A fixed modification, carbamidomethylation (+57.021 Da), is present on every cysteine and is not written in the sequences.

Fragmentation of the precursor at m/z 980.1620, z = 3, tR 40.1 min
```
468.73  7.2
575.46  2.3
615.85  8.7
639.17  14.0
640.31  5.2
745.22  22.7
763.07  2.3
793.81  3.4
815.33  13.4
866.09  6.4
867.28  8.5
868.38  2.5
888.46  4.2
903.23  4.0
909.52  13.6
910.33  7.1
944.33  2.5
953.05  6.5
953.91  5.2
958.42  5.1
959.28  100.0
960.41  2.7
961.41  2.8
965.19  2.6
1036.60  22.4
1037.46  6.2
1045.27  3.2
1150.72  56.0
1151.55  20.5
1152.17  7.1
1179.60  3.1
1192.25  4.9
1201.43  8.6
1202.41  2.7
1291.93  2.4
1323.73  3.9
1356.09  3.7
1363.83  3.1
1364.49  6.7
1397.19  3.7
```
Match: VIPADEREYGRSDIEILDLDTPM[Oxidation]FK
Estimated confidence: 90%
Molecular formula: C129H204N32O44S
Calculated monoisotopic mass: 2937.4430 Da
Precursor mass error: +7.2 ppm
Share of listed intensity explained: 43%
Bond coverage: 7 of 24
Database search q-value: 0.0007
Residues the ladder does not order: V1-I2, P3-D5, E6-D13, I14-E15, I16-D18, L19-D20, P22-K25
Assigned peaks:
y5: 639.17
y5 M+1: 640.31
b13²⁺: 745.22
y20³⁺: 815.33
b15²⁺: 866.09
y7: 867.28
y7 M+1: 868.38
y23³⁺: 909.52
b18²⁺: 1036.60
b20²⁺: 1150.72
b21²⁺: 1201.43
y23²⁺: 1363.83

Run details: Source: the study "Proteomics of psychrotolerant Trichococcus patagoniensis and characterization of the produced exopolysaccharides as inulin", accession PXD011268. Species of origin: Trichococcus patagoniensis. The sample: strain: DSM 18806T; material: cells; treatment: growth at 30 °C; extract: French press lysate, in-gel tryptic digest; fraction: gel slice b. Cleavage enzyme: trypsin. Setup: LTQ Orbitrap, CID. Fragment masses are of low resolution, good to about 0.5 m/z.